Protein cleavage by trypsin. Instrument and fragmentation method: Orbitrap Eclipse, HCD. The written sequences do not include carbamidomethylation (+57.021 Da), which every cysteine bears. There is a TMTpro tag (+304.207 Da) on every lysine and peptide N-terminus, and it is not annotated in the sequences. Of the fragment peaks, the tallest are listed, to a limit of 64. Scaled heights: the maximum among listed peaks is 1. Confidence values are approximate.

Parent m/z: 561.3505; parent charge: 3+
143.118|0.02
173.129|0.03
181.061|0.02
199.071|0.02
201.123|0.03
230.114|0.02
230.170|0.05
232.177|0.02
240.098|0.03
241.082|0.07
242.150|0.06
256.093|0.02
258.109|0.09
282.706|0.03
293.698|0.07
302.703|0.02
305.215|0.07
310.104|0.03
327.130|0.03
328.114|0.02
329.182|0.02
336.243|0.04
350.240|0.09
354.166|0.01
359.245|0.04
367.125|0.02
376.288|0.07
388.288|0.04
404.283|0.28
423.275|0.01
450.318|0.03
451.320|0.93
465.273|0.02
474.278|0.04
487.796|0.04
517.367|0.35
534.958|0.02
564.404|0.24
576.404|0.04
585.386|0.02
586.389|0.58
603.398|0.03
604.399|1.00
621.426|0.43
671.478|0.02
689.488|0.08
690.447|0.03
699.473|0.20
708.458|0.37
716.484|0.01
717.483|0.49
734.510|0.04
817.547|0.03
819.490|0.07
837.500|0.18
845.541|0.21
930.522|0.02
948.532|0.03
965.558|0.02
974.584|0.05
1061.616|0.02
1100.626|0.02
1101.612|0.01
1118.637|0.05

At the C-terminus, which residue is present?
Lysine, K.

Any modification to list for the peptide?
No, there is none to report.

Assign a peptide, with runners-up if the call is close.
- VLSLQESGLK, probability 99%

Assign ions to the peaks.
{"int. LS-CO": 173.129, "int. LS": 201.123, "int. QE-CO": 230.114, "int. QE-H2O": 240.098, "int. LQ": 242.150, "int. QE": 258.109, "y2^2+": 282.706, "y3-NH3^2+": 302.703, "tag ion": 305.215, "int. SLQ": 329.182, "a1": 376.288, "b1": 404.283, "y1": 451.320, "y6-H2O^2+": 474.278, "b2": 517.367, "y2": 564.404, "a3": 576.404, "b3-H2O": 586.389, "b3": 604.399, "y3": 621.426, "a4": 689.488, "y4-H2O": 690.447, "b4-H2O": 699.473, "y4": 708.458, "b4": 717.483, "a5": 817.547, "y5-H2O": 819.490, "y5": 837.500, "b5": 845.541, "y6-NH3": 948.532, "y6": 965.558, "b6": 974.584, "b7": 1061.616, "b8-H2O": 1100.626, "b8-NH3": 1101.612, "b8": 1118.637}

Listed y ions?
y1, y2, y3, y4, y5 and y6.